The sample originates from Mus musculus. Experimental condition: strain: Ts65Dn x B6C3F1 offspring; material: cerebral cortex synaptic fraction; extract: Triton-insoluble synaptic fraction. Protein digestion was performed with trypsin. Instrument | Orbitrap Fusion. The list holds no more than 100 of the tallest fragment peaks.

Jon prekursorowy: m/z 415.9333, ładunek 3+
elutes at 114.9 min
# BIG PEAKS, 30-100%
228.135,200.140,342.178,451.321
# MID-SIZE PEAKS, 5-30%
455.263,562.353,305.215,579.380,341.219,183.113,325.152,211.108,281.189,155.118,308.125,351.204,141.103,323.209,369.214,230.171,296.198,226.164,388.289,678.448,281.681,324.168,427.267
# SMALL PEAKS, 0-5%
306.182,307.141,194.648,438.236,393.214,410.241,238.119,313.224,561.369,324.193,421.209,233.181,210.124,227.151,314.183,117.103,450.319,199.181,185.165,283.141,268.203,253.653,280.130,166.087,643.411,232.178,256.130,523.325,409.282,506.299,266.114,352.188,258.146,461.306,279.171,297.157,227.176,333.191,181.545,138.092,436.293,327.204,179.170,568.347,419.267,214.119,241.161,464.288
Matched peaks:
451.321: y1 +K(+304.21)
226.164: y1^2
579.380: y2 +Q
678.448: y3 +V
228.135: b2 +NI
342.178: b3 +N
455.263: b4 +L
568.347: b5 +I
561.369: y2-H2O
562.353: y2-NH3
281.681: y2-NH3^2
210.124: b2-H2O
211.108: b2-NH3
324.168: b3-H2O
325.152: b3-NH3
438.236: b4-NH3
200.140: a2
314.183: a3
427.267: a4
199.181: internal LI-CO
227.176: internal LI
341.219: internal INL
305.215: tag ion
Candidates, best first:
  NINLIVQK(+304.21) 99%
Modifications: a TMTpro tag on K8; Molecular formula: C50[13C]7H101N13[15N]2O15; Monoisotopic mass: 1244.7777 Da; Precursor mass error: +0.3 ppm; Neutral mass: 1244.778 Da; Order not shown by the fragments: N1-I2